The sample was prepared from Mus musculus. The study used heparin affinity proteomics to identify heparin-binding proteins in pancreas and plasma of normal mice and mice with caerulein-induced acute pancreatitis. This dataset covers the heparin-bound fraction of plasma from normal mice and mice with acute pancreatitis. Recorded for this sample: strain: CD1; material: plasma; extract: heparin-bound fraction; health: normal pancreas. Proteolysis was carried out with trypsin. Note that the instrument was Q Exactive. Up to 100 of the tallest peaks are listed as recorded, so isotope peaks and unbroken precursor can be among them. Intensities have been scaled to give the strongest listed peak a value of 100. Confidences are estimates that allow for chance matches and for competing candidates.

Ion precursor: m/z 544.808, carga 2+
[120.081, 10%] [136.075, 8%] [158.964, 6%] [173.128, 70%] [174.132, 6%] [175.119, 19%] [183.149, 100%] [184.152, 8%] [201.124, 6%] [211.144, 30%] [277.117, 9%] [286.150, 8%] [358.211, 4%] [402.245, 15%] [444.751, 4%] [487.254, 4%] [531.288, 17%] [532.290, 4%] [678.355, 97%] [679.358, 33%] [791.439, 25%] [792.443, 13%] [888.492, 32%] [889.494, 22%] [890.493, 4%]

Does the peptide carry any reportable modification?
Negative.

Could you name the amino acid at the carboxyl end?
The residue is arginine (R).

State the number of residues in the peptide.
Peptide length = 9 residues.

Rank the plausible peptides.
SLPIFEVQR
Certainty: firm

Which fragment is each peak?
[(120.081, "immonium F"), (173.128, "a2"), (174.132, "a2 isotope"), (175.119, "y1"), (183.149, "int. LP-CO"), (184.152, "int. LP-CO isotope"), (201.124, "b2"), (211.144, "int. LP"), (277.117, "int. FE"), (286.150, "y2-NH3"), (358.211, "int. PIF"), (402.245, "y3"), (444.751, "y7++"), (487.254, "int. PIFE"), (531.288, "y4"), (532.290, "y4 isotope"), (678.355, "y5"), (679.358, "y5 isotope"), (791.439, "y6"), (792.443, "y6 isotope"), (888.492, "y7"), (889.494, "y7 isotope"), (890.493, "y7 2nd isotope")]

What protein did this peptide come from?
Plasma protease C1 inhibitor (Serping1, P97290), residues 471 to 479.

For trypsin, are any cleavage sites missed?
None.

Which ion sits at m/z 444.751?
m/z 444.751 = y7++; the last 7 residues (PIFEVQR), charge 2+.

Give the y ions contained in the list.
y1, y3, y4, y5, y6 and y7.